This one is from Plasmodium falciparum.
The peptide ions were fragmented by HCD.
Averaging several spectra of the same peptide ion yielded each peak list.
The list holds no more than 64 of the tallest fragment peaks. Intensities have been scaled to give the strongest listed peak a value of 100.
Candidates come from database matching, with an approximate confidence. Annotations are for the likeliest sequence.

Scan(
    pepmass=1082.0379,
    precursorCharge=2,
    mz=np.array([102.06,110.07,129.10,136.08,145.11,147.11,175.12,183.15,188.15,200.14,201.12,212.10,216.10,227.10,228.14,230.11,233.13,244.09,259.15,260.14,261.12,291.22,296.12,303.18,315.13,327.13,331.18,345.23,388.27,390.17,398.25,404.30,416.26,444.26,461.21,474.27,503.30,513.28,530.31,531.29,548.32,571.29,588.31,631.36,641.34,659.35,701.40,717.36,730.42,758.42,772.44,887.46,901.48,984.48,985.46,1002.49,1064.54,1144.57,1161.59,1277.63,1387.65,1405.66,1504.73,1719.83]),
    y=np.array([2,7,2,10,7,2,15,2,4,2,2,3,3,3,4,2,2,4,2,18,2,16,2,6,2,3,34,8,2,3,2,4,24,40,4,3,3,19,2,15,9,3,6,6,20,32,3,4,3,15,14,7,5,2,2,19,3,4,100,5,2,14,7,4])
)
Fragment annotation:
102.06,immonium E
136.08,immonium Y
145.11,tag ion
175.12,y1
200.14,QV-CO internal
201.12,LS internal
216.10,SQ internal
228.14,QV internal
233.13,PY-CO internal
244.09,NE internal
260.14,b1
261.12,PY internal
303.18,a2
315.13,NEA internal
331.18,b2
345.23,y3
390.17,PYE internal
416.26,a3
444.26,b3
461.21,PYEA internal
474.27,y4
503.30,a4
513.28,b4-H2O
531.29,b4
571.29,y5-NH3
588.31,y5
631.36,a5
641.34,b5-H2O
659.35,b5
701.40,y6
730.42,a6
758.42,b6
772.44,y7
887.46,b7
901.48,y8
984.48,b8-H2O
985.46,b8-NH3
1002.49,b8
1064.54,y9
1144.57,y10-NH3
1161.59,y10
1387.65,y12-H2O
1405.66,y12
1504.73,y13
1719.83,y15
Interpretation: [iTRAQ4plex]-DALSQVEDPYEAINEAVR - confident, 99%
Molecular formula: C90[13C]3H147N24[15N]O34
Matched intensity: 87%
Cleavages seen: 16 of 17